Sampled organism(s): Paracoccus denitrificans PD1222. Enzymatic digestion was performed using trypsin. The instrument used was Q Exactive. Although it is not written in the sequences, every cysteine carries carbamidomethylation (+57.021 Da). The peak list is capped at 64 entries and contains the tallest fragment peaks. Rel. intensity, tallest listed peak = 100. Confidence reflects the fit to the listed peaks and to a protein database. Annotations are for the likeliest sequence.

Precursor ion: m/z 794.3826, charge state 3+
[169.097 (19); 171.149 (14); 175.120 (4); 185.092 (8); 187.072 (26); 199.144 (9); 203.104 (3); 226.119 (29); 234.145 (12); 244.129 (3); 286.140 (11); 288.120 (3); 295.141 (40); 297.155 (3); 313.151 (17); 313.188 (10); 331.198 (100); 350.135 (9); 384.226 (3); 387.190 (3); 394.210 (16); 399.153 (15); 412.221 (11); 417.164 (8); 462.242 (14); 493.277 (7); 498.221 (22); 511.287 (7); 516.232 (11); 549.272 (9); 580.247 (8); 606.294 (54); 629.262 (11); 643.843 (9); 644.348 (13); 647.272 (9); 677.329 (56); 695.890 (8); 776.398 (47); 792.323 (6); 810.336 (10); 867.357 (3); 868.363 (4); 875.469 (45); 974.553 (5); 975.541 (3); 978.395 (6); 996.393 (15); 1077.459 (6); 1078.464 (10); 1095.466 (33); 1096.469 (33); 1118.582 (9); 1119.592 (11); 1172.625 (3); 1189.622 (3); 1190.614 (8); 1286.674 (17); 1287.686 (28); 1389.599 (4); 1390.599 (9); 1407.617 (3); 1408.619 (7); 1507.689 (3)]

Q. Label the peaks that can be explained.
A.
234.15,y2 +SK
331.20,y3 +P
462.24,y4 +M
549.27,y5 +S
606.29,y6 +G
677.33,y7 +A
776.40,y8 +V
875.47,y9 +V
1118.58,y12 +GSV
1189.62,y13 +A
1286.67,y14 +P
643.84,y14 2+
288.12,b3 +ETG
417.16,b4 +E
516.23,b5 +V
647.27,b6 +M
810.34,b7 +Y
867.36,b8 +G
996.39,b9 +E
1095.47,b10 +V
1407.62,b14
313.19,y3-H2O
295.14,y6-NH3 2+
399.15,b4-H2O
498.22,b5-H2O
629.26,b6-H2O
792.32,b7-H2O
978.40,b9-H2O
1077.46,b10-H2O
1389.60,b14-H2O
203.10,a2
169.10,internal-PA
171.15,internal-VV-CO
185.09,internal-PS
187.07,internal-GE
199.14,internal-VV
226.12,internal-PAG
244.13,internal-GSV
286.14,internal-GEV
313.15,internal-PAGS
350.14,internal-YGE
387.19,internal-TGEV
412.22,internal-PAGSV
511.29,internal-PAGSVV
644.35,y14 2+ iso1
1096.47,b10 iso1
1119.59,y12 iso1

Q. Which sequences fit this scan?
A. ETGEVMYGEVPAGSVVVAGSMPSK (prob. 99%)

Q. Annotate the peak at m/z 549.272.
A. m/z 549.272 = y5; the last 5 residues (SMPSK), charge 1+.

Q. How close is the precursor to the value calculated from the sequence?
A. Computed m/z 794.3836, giving -1.3 ppm error.

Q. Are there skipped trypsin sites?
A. It has none.